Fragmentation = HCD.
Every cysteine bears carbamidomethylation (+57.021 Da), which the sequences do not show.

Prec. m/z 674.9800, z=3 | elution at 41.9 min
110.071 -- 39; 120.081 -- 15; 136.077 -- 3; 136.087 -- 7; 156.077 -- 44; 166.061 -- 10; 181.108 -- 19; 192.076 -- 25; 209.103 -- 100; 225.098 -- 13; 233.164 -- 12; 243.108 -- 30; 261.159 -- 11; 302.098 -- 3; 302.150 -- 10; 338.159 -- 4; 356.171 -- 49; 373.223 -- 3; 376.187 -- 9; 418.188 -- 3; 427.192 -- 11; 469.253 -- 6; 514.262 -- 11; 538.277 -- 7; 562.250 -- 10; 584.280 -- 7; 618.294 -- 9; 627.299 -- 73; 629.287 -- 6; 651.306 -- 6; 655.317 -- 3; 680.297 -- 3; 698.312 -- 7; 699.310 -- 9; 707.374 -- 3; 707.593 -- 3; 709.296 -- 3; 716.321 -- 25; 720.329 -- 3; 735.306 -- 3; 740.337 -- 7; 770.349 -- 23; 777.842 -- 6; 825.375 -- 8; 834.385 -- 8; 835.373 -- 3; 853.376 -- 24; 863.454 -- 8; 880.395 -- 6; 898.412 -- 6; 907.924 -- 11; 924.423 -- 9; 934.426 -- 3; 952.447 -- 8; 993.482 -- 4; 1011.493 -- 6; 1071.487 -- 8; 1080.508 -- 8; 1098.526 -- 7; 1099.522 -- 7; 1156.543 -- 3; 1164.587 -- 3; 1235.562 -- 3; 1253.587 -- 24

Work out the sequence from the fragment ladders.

The 3+ precursor ion, m/z 674.9800, has neutral mass 2021.918 Da.

Beginning at water plus a proton (19.018), read the y ions from the C-terminus:
y1 156.077: +137.059 = H
y2 243.108: +87.031 = S
y 514.262: +271.154 = a stretch that the mass alone does not identify
y 629.287: +115.025 = D
y 716.321: +87.034 = S
y 853.376: +137.055 = H
y 952.447: +99.071 = V
y 1099.522: +147.075 = F
y 1156.543: +57.021 = G
y 1253.587: +97.044 = P
Going from the last y ion to the whole peptide (MH+): 769.34 = a stretch that the mass alone does not identify

Reading the b ions from the N-terminus, with a proton (1.007) as the start:
b2 209.103: +208.096 = a gap (could be A + H, in either order)
b3 356.171: +147.068 = F
b4 469.253: +113.082 = L/I
b5 584.280: +115.027 = D
b6 655.317: +71.037 = A
b7 770.349: +115.032 = D
b9 924.423: +154.074 = a gap (could be G + P, in either order)
b10 1071.487: +147.064 = F

Result: <gap 208.096>FLDADPGFVHSD<gap 271.154>SH, incomplete where a mass is shown. L is written for L/I.

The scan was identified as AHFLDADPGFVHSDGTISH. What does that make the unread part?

AH weighs 208.096, for the gap of 208.096.
GTI weighs 271.153, for the gap of 271.154.
The peptide's calculated mass is 2021.923 Da.

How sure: 0.99
Annotated peaks: imm H (110.071), imm F (120.081), y1+ (156.077), a2+ (181.108), b2+ (209.103), y2-H2O+ (225.098), internal FL-CO (233.164), y2+ (243.108), internal FL (261.159), internal DAD (302.098), internal PGF (302.150), b3-H2O+ (338.159), b3+ (356.171), internal FLD (376.187), y8-H2O++ (418.188), y8++ (427.192), b4+ (469.253), y5+ (514.262), internal PGFVH (538.277), b5+ (584.280), y12-H2O++ (618.294), y12++ (627.299), y6+ (629.287), y18+++ (651.306), b6+ (655.317), y7-H2O+ (698.312), y7+ (716.321), y14++ (720.329), b7+ (770.349), y15++ (777.842), b16-H2O++ (825.375), y8-H2O+ (835.373), y8+ (853.376), y17++ (907.924), b9+ (924.423), b18++ (934.426), y9+ (952.447), b10+ (1071.487), y10+ (1099.522), y11+ (1156.543), y12+ (1253.587)